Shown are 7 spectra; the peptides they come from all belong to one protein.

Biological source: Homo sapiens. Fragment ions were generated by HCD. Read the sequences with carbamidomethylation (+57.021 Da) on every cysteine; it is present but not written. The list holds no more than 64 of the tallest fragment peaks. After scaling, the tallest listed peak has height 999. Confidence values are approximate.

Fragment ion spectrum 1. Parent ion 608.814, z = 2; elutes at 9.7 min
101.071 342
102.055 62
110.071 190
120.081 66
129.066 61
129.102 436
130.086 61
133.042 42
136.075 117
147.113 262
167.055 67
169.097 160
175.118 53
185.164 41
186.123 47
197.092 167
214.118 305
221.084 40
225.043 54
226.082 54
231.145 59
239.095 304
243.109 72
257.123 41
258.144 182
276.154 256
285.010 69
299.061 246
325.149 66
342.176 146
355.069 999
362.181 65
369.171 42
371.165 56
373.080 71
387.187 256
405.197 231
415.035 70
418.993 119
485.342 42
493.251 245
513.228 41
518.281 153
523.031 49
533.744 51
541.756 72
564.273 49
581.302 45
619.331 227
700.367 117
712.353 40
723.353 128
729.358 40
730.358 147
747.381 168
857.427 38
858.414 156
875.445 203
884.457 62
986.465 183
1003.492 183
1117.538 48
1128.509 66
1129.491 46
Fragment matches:
y1+ +K 147.113
y2+ +E 276.154
y3+ +E 405.197
y4+ +L 518.281
y5+ +T 619.331
y6+ +Q 747.381
y7+ +Q 875.445
y8+ +Q 1003.492
y9+ +N 1117.538
b2+ +VN 214.118
b3+ +Q 342.176
y1-H2O+ 129.102
y1-NH3+ 130.086
y2-H2O+ 258.144
y3-H2O+ 387.187
y6-NH3+ 730.358
y7-H2O+ 857.427
y7-NH3+ 858.414
y8-NH3+ 986.465
y8-H2O++ 493.251
b2-NH3+ 197.092
b3-NH3+ 325.149
a2+ 186.123
internal NQ 243.109
internal QQ 257.123
internal NQQ 371.165
Q immonium 101.071
E immonium 102.055
Best candidate: VNQQQTLEEK
Estimated probability: 0.99

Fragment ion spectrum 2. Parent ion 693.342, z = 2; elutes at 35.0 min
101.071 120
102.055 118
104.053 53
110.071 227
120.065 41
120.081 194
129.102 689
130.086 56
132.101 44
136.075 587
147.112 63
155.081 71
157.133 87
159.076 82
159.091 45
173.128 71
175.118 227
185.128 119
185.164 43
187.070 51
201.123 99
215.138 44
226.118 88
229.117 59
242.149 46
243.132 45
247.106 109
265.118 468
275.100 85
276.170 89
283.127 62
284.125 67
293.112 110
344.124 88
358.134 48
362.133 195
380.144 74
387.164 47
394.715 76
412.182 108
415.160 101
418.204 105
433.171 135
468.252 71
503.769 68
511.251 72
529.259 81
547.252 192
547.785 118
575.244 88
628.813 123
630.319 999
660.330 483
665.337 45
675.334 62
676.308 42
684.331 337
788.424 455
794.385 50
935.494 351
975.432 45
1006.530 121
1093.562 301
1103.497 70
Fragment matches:
y1+ +R 175.118
y3+ +NE 418.204
y5+ +LE 660.330
y6+ +K 788.424
y6++ 394.715
y7+ +F 935.494
y7++ 468.252
y8+ +A 1006.530
y8++ 503.769
y9+ +S 1093.562
y10++ +Y 628.813
b2+ +EY 293.112
b3+ +S 380.144
b2-H2O+ 275.100
b3-H2O+ 362.133
b4-H2O+ 433.171
a1+ 102.055
a2+ 265.118
p-H2O++ 684.331
internal SA 159.076
internal LE-CO 215.138
internal LE 243.132
internal FK 276.170
F immonium 120.081
Y immonium 136.075
Best candidate: EYSAFKLENER
Estimated probability: 0.99

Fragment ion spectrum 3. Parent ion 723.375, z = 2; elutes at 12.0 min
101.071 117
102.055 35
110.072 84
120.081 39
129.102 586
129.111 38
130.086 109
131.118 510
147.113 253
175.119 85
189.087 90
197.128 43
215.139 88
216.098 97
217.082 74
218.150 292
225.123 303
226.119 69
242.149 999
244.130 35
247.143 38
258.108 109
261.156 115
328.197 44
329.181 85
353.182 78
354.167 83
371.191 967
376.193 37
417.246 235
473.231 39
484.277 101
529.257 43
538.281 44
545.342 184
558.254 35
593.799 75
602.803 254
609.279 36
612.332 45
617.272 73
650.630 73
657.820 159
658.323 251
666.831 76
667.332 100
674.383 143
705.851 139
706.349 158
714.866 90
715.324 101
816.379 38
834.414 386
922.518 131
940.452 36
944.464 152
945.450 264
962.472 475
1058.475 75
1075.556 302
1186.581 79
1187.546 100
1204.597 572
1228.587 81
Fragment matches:
y1+ +K 147.113
y2+ +A 218.150
y4+ +AQ 417.246
y5+ +K 545.342
y6+ +E 674.383
y7+ +C 834.414
y8+ +Q 962.472
y9+ +I 1075.556
y9++ 538.281
y10+ +E 1204.597
y10++ 602.803
y11++ +Q 666.831
b2+ +LQ 242.149
b3+ +E 371.191
b4+ +I 484.277
b5+ +Q 612.332
y1-H2O+ 129.102
y1-NH3+ 130.086
y3-H2O+ 328.197
y3-NH3+ 329.181
y8-H2O+ 944.464
y8-NH3+ 945.450
y8-NH3++ 473.231
y10-H2O+ 1186.581
y10-H2O++ 593.799
y11-H2O++ 657.820
y11-NH3++ 658.323
b2-NH3+ 225.123
b3-H2O+ 353.182
b3-NH3+ 354.167
p-NH3++ 714.866
internal QE 258.108
Q immonium 101.071
E immonium 102.055
y11++ 13C 667.332
Best candidate: LQEIQCEKAQAK
Estimated probability: 0.99

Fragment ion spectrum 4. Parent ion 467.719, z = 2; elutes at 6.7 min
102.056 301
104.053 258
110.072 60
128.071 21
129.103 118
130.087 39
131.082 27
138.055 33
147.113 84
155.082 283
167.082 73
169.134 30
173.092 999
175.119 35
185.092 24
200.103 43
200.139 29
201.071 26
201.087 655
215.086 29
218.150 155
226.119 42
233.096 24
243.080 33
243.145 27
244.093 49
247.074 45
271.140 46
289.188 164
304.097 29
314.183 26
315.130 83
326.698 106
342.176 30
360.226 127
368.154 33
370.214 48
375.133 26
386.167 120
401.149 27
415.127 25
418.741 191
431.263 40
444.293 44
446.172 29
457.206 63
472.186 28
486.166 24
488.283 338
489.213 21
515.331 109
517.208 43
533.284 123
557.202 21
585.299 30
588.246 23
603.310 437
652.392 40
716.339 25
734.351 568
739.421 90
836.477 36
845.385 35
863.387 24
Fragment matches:
y1+ +K 147.113
y2+ +A 218.150
y3+ +A 289.188
y4+ +A 360.226
y5+ +A 431.263
y6+ +G 488.283
y7+ +D 603.310
y8+ +M 734.351
y9+ +E 863.387
b2+ +AE 201.087
y1-H2O+ 129.103
y1-NH3+ 130.087
y2-H2O+ 200.139
y7-H2O+ 585.299
y8-H2O+ 716.339
y9-H2O+ 845.385
b5-H2O+ 486.166
b6-H2O+ 557.202
a2+ 173.092
internal GAA 200.103
internal DGA 244.093
internal MD 247.074
internal GAAA 271.140
internal MDG 304.097
internal DGAA 315.130
internal MDGA 375.133
E immonium 102.056
M immonium 104.053
Best candidate: AEMDGAAAAK
Estimated probability: 0.99
Further peaks fit a co-eluting peptide: VPSHAVVAR (2+), giving y1+ 175.119, y4+ 444.293, y5+ 515.331, y6+ 652.392, y7+ 739.421, y8+ 836.477

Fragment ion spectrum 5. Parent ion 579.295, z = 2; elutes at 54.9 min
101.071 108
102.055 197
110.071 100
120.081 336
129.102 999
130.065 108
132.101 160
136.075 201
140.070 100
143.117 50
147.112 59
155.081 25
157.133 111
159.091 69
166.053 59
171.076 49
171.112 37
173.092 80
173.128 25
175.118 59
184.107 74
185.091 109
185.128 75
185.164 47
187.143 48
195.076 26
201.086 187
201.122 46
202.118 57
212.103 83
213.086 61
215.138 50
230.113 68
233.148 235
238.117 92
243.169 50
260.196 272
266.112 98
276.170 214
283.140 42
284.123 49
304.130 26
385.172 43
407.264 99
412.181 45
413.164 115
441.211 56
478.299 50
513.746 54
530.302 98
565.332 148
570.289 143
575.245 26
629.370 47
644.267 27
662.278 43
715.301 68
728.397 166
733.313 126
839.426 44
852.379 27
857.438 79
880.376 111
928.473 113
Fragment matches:
y1+ +L 132.101
y2+ +K 260.196
y3+ +F 407.264
y4+ +A 478.299
y5+ +S 565.332
y6+ +Y 728.397
y7+ +E 857.438
y8+ +A 928.473
b2+ +QT 230.113
b9++ 513.746
y2-NH3+ 243.169
y7-H2O+ 839.426
b2-H2O+ 212.103
b2-NH3+ 213.086
b3-H2O+ 283.140
b3-NH3+ 284.123
b4-H2O+ 412.181
b4-NH3+ 413.164
b5-H2O+ 575.245
b6-H2O+ 662.278
b7-H2O+ 733.313
b8-H2O+ 880.376
a1+ 101.071
a2+ 202.118
p-H2O++ 570.289
internal TA-H2O 155.081
internal TA 173.092
internal AE 201.086
internal FK 276.170
E immonium 102.055
F immonium 120.081
Y immonium 136.075
Best candidate: QTAEYSAFKL
Estimated probability: 0.99

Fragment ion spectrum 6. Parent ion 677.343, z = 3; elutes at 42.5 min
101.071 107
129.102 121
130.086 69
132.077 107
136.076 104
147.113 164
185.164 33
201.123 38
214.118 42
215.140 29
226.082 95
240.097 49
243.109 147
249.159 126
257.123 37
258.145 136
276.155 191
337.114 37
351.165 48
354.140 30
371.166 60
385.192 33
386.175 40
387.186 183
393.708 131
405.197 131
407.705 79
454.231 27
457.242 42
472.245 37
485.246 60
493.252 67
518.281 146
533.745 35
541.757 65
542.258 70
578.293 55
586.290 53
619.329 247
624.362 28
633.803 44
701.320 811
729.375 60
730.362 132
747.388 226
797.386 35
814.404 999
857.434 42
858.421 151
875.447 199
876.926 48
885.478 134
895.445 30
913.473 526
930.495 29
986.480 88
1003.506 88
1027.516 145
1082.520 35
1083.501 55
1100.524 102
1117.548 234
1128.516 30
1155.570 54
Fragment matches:
y1+ +K 147.113
y2+ +E 276.155
y3+ +E 405.197
y4+ +L 518.281
y5+ +T 619.329
y6+ +Q 747.388
y7+ +Q 875.447
y8+ +Q 1003.506
y9+ +N 1117.548
b3+ +NDR 386.175
b4+ +V 485.246
b5+ +T 586.290
b6+ +D 701.320
b6++ 351.165
b7+ +L 814.404
b7++ 407.705
b8+ +V 913.473
b8++ 457.242
b9+ +N 1027.516
b10+ +Q 1155.570
b10++ 578.293
y1-H2O+ 129.102
y1-NH3+ 130.086
y2-H2O+ 258.145
y3-H2O+ 387.186
y6-H2O+ 729.375
y6-NH3+ 730.362
y7-H2O+ 857.434
y7-NH3+ 858.421
y8-NH3+ 986.480
y8-H2O++ 493.252
y9-NH3+ 1100.524
b11-NH3++ 633.803
a8+ 885.478
internal VT 201.123
internal VN 214.118
internal TL 215.140
internal NQ 243.109
internal QQ 257.123
internal NQQ 371.166
Q immonium 101.071
Best candidate: NDRVTDLVNQQQTLEEK
Estimated probability: 0.99

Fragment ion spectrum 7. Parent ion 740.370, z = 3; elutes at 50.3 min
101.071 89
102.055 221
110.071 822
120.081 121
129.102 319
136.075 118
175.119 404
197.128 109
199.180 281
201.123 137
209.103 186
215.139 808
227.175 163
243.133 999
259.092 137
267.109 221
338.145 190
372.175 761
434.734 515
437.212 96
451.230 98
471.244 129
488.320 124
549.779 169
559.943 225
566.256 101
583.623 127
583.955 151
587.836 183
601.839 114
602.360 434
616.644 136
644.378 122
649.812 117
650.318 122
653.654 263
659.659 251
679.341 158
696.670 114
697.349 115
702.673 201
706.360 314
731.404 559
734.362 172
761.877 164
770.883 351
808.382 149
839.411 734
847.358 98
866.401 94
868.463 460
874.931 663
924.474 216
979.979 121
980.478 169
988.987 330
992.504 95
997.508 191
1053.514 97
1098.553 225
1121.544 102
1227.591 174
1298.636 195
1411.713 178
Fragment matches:
y1+ +R 175.119
y4+ +TVL 488.320
y5+ +N 602.360
y6+ +E 731.404
y7+ +H 868.463
y7++ 434.734
y8+ +E 997.508
y9+ +T 1098.553
y9++ 549.779
y10+ +E 1227.591
y11+ +A 1298.636
y11++ 649.812
y12+ +L 1411.713
y12++ 706.360
y13++ +E 770.883
y14++ +H 839.411
y15++ +A 874.931
y16++ +V 924.474
y16+++ 616.644
y17++ +E 988.987
y17+++ 659.659
y18++ +E 1053.514
y18+++ 702.673
b2+ +LE 243.133
b3+ +E 372.175
b4+ +V 471.244
b6+ +AH 679.341
b7+ +E 808.382
b9+ +LA 992.504
b10+ +E 1121.544
b15++ 866.401
y8-NH3+ 980.478
y12-H2O++ 697.349
y13-H2O++ 761.877
y17-H2O++ 979.979
a2+ 215.139
p-H2O+++ 734.362
internal TV 201.123
internal AH 209.103
internal EE 259.092
internal HE 267.109
internal AHE 338.145
internal EVAH 437.212
internal AHEL 451.230
E immonium 102.055
H immonium 110.071
y11++ 13C 650.318
Best candidate: LEEVAHELAETEHENTVLR
Estimated probability: 0.99

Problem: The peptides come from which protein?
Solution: Outer dense fiber protein 2 (ODF2, Q5BJF6).

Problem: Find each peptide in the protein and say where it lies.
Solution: LEEVAHELAETEHENTVLR (162-180), AEMDGAAAAK (214-223), LQEIQCEKAQAK (322-333), NDRVTDLVNQQQTLEEK (466-482), VNQQQTLEEK (473-482), QTAEYSAFKL (497-506), EYSAFKLENER (500-510).

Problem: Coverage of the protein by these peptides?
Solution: 9% of the protein: 72 of 829 residues.